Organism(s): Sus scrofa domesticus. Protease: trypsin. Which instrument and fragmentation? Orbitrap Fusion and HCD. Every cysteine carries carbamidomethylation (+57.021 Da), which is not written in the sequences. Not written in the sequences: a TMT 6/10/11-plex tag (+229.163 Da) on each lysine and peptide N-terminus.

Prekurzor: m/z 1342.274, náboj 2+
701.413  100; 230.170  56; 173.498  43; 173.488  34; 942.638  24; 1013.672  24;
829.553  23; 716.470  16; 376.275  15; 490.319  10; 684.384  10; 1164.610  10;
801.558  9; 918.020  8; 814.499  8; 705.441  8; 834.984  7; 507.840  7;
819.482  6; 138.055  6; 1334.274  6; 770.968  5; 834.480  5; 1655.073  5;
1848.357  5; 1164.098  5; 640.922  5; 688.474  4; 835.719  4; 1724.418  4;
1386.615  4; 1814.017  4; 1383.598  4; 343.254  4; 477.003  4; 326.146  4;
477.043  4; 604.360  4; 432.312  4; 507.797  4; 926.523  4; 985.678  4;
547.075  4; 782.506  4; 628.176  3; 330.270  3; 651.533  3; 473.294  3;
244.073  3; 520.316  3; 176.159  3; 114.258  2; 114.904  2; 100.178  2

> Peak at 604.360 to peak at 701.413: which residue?
It works out to 97.053, which fits proline (P) (residue mass 97.053).

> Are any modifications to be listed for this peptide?
No, none to report.

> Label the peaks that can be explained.
376.275 is y1, 490.319 is y2, 604.360 is y3, 701.413 is y4, 814.499 is y5, 716.470 is b2, 829.553 is b3, 942.638 is b4, 1013.672 is b5, 705.441 is b9++, 834.480 is b11++, 473.294 is y2-NH3, 684.384 is y4-NH3, 926.523 is b13-H2O++, 688.474 is a2, 801.558 is a3, 985.678 is a5, 326.146 is internal PNN, 230.170 is cleaved tag, 834.984 is b11++ isotope

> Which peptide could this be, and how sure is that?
{"EKLIAPVAEEETTIPNNK": "secure, 99%"}

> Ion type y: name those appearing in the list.
y1, y2, y3, y4 and y5.

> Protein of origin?
L-lactate dehydrogenase B chain (LDHB, P00336), residues 6 to 23 (not unique: other genes encoding it, 5).